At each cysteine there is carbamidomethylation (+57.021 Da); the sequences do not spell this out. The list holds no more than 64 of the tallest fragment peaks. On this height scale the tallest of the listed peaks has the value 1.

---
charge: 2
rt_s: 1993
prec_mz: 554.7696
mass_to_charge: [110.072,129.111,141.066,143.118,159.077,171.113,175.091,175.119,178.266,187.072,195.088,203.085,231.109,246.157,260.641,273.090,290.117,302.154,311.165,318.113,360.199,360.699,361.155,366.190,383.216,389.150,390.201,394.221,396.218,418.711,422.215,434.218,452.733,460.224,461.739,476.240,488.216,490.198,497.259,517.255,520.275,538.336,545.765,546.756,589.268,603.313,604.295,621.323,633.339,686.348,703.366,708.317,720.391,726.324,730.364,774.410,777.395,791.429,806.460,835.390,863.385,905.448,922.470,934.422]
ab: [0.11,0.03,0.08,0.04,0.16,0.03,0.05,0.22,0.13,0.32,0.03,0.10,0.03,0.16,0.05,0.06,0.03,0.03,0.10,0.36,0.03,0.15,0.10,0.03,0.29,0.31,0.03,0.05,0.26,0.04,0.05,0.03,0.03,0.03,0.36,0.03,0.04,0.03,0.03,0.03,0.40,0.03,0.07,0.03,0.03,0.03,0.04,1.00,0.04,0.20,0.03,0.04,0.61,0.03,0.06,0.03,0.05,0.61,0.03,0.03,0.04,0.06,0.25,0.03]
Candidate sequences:
- GEMAVTHHAR, firm
Modifications: none
Monoisotopic mass: 1107.5244 Da
Bonds covered: 8 of 9
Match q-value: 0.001
Stretches of unproven order: G1-E2
Assigned peaks: 175.119: y1; 246.157: y2; 383.216: y3; 520.275: y4; 621.323: y5; 311.165: y5^2+; 720.391: y6; 360.699: y6^2+; 791.429: y7; 396.218: y7^2+; 922.470: y8; 461.739: y8^2+; 187.072: b2; 318.113: b3; 389.150: b4; 488.216: b5; 589.268: b6; 726.324: b7; 863.385: b8; 934.422: b9; 366.190: y3-NH3; 603.313: y5-H2O; 604.295: y5-NH3; 703.366: y6-NH3; 774.410: y7-NH3; 905.448: y8-NH3; 452.733: y8-H2O^2+; 517.255: y9-H2O^2+; 708.317: b7-H2O; 159.077: a2; 290.117: a3; 361.155: a4; 460.224: a5; 835.390: a8; 545.765: precursor-H2O^2+; 143.118: int. AV-CO; 171.113: int. AV; 175.091: int. MA-CO; 203.085: int. MA; 302.154: int. MAV; 110.072: immonium H

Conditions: Sample origin: Rhizobium etli CFN 42. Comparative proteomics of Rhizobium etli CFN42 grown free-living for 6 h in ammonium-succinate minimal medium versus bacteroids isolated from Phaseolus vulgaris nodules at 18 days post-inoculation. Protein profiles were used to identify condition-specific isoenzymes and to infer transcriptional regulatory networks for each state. Experimental condition: strain: CFN42; material: free-living cells; setting: free-living culture; time: 6 h growth; medium: minimal medium with ammonium chloride and succinate. Protease used: trypsin. MS instrument: LTQ | fragmentation: HCD.